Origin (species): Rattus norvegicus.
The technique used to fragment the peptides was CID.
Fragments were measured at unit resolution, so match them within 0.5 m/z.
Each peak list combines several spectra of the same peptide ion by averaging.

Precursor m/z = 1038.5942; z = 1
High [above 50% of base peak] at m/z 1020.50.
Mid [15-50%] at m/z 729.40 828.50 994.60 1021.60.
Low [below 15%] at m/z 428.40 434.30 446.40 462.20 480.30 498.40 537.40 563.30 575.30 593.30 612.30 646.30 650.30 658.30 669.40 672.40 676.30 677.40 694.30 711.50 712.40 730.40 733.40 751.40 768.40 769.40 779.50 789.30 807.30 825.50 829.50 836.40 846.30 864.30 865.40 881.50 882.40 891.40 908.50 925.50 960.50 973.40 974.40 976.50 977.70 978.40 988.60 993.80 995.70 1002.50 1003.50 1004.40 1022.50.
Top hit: IPVGPETLGR
Posterior probability: 0.99
Mods: none
Order taken from the database: I1-P2, G4-R10
Fragment annotation:
729.40 → y7
828.50 → y8 +V
446.40 → b5-H2O or y4
1020.50 → parent-H2O
730.40 → y7 isotope
829.50 → y8 isotope